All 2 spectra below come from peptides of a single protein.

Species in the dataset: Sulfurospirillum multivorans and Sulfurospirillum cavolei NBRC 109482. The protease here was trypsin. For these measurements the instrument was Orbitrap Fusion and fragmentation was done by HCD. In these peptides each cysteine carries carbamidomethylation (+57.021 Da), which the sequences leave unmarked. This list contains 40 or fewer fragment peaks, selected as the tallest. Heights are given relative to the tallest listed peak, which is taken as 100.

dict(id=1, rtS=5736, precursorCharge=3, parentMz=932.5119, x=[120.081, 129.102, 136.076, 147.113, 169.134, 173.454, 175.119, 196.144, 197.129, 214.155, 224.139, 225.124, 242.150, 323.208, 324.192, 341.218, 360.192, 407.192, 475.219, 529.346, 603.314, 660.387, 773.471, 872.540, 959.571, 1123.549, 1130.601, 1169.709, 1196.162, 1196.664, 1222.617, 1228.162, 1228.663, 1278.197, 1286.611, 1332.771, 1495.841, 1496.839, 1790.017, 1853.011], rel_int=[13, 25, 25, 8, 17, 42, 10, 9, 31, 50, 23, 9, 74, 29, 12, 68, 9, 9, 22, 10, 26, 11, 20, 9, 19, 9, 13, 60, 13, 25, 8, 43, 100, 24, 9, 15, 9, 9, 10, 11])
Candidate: QLVPVYDKPM(+15.99)IYYPLSVLMLAGIR
Estimated confidence: 0.99
Peak annotations:
136.076  Imm-Y
169.134  internal VP-28
175.119  y1
197.129  internal VP
214.155  a2
224.139  b2-18
225.124  b2-17
242.150  b2
323.208  b3-18
324.192  b3-17
341.218  b3
360.192  internal PVY
407.192  internal YDK
475.219  internal PVYD
529.346  y5
603.314  internal PVYDK
660.387  y6
773.471  y7
872.540  y8
959.571  y9
1169.709  y11
1196.162  y21-64^2+
1196.664  y21-64^2+ isotope
1228.162  y21^2+
1228.663  y21^2+ isotope
1332.771  y12
1495.841  y13
1496.839  y13 isotope
1853.011  y16

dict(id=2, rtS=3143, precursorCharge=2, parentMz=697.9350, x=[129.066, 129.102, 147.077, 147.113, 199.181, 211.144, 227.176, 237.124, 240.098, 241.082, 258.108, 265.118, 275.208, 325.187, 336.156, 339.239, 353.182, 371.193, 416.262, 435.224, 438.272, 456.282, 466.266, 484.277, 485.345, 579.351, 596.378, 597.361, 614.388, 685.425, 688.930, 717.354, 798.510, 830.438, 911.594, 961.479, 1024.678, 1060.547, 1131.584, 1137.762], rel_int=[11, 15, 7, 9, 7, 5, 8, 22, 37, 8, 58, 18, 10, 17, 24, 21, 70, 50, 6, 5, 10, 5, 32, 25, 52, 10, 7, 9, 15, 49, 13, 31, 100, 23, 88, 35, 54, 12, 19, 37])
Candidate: EQLLILAEPLKK
Estimated confidence: 0.99
Peak annotations:
129.102  y1-18
147.113  y1
199.181  internal LL-28
211.144  internal PL
227.176  internal LL
240.098  b2-18
241.082  b2-17
258.108  b2
275.208  y2
339.239  internal PLK
353.182  b3-18
371.193  b3
456.282  a4
466.266  b4-18
484.277  b4
485.345  y4
579.351  b5-18
596.378  y5-18
597.361  b5
614.388  y5
685.425  y6
688.930  p-18^2+
798.510  y7
911.594  y8
1024.678  y9
1137.762  y10
Likely interfering peptide: TYAVMIGEDIQR (2+, m/z 698.35): b2 265.118, b3 336.156, y3 416.262, b4 435.224, y6 717.354, y7 830.438, y8 961.479, y9 1060.547, y10 1131.584

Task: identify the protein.
Glucose-1-phosphate thymidylyltransferase (rfbA2, A0AA86AQ93, Sulfurospirillum multivorans).

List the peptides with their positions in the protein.
QLVPVYDKPMIYYPLSVLMLAGIR (24-47), EQLLILAEPLKK (267-278).

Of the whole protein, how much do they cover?
Of the 295 residues in the protein, the peptides cover 36, or 12%.